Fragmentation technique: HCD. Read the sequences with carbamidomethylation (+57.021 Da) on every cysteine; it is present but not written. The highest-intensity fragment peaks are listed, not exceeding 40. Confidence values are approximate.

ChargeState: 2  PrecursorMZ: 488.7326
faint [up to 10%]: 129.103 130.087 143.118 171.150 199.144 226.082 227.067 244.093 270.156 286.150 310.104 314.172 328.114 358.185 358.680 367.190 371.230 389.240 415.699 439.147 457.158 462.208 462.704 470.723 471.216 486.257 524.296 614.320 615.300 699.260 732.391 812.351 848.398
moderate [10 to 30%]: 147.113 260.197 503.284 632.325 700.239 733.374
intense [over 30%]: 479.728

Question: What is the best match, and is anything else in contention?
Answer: QDTENELK, probability 99%

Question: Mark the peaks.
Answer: {"129.103": "y1-H2O", "130.087": "y1-NH3", "147.113": "y1", "226.082": "b2-H2O", "227.067": "b2-NH3", "244.093": "b2", "260.197": "y2", "328.114": "b3-NH3", "358.185": "y6-H2O²⁺", "358.680": "y6-NH3²⁺", "367.190": "y6²⁺", "371.230": "y3-H2O", "389.240": "y3", "415.699": "y7-H2O²⁺", "457.158": "b4-NH3", "479.728": "precursor-H2O²⁺", "486.257": "y4-NH3", "503.284": "y4", "614.320": "y5-H2O", "615.300": "y5-NH3", "632.325": "y5", "699.260": "b6-H2O", "700.239": "b6-NH3", "733.374": "y6", "812.351": "b7-H2O", "848.398": "y7"}

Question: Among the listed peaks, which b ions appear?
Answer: b2.

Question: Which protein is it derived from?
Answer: Signal transducer and activator of transcription 5A (STAT5A, P42229), residues 156 to 163 (not unique: other genes encoding it, 1).